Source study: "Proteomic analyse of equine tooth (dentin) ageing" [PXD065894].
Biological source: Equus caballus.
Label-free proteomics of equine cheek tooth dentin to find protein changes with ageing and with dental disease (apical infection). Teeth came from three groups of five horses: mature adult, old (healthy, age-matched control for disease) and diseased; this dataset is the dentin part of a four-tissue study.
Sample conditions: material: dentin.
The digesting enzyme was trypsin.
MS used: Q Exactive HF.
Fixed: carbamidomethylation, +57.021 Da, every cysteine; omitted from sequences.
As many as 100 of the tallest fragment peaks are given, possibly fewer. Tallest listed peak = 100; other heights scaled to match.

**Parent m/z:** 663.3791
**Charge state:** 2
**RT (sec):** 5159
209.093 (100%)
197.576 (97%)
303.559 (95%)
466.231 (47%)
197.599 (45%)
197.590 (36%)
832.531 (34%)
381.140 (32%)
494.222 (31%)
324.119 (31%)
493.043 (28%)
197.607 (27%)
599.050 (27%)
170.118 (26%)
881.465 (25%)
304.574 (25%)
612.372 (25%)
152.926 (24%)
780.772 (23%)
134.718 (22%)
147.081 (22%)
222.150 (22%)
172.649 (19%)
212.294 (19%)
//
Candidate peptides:
* (-17.03)-QPDGLAVVGVFLK (low, 60%)
* (-17.03)-QPDGIAVVGVFLK (very low, 25%)
I/L variants: identical fragment masses.
Neutral mass: 1324.744 Da
Peak labels (best match): 209.09 = b2, 324.12 = b3, 381.14 = b4, 466.23 = a5, 494.22 = b5, 832.53 = y8